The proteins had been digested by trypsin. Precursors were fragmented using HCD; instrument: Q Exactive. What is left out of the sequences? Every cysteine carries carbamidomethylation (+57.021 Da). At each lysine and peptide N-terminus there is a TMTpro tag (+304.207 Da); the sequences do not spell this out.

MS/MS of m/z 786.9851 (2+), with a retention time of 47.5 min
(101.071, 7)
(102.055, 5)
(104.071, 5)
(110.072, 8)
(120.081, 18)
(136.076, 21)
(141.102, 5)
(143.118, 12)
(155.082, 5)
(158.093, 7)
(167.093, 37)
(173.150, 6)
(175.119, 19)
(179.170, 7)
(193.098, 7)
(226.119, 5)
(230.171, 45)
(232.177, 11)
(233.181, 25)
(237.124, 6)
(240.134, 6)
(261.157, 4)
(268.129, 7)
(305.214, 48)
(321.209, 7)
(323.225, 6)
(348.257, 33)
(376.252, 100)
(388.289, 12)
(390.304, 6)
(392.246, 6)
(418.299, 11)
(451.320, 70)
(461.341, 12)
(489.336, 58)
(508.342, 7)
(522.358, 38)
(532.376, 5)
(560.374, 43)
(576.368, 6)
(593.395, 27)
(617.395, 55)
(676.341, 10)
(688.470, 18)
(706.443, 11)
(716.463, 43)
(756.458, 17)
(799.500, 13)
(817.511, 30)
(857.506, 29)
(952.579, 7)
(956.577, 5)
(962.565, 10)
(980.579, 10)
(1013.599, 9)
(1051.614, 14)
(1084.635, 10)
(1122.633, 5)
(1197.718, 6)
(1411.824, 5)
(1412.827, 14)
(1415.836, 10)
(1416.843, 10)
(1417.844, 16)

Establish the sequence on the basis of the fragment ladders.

A neutral mass of 1571.956 Da follows from the precursor at m/z 786.9851 with charge 2+.

For the y series, read from the C-terminus and start from water plus a proton (19.018):
y1 451.320: +432.302 = K(+304.21)
y2 522.358: +71.038 = A
y3 593.395: +71.037 = A
y4 756.458: +163.063 = Y
y5 857.506: +101.048 = T
y6 956.577: +99.071 = V
y7 1013.599: +57.022 = G
y8 1084.635: +71.036 = A
y9 1197.718: +113.083 = L/I
Going from the last y ion to the whole peptide (MH+): 375.24 = A with the terminal +304.21

b ladder, starting at 1.007 for a proton, read from the N-terminus:
b1 376.252: +375.245 = A with the terminal +304.21
b2 489.336: +113.084 = L/I
b3 560.374: +71.038 = A
b4 617.395: +57.021 = G
b5 716.463: +99.068 = V
b6 817.511: +101.048 = T
b7 980.579: +163.068 = Y
b8 1051.614: +71.035 = A
Spacing between the final b ion and MH+ minus water: 503.34 = a gap consistent with A + K(+304.21)

The match is ALAGVTYAAK (calculated mass 1571.953 Da). The steps do not tell L from I, so the letters chosen there are not shown by the ladders.

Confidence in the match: 99%
Peak assignments:
451.320 → y1
522.358 → y2
593.395 → y3
756.458 → y4
857.506 → y5
956.577 → y6
1013.599 → y7
1084.635 → y8
1197.718 → y9
376.252 → b1
489.336 → b2
560.374 → b3
617.395 → b4
716.463 → b5
817.511 → b6
980.579 → b7
1051.614 → b8
576.368 → y3-NH3
799.500 → b6-H2O
962.565 → b7-H2O
348.257 → a1
461.341 → a2
532.376 → a3
688.470 → a5
952.579 → a7
136.076 → imm. Y
305.214 → cleaved tag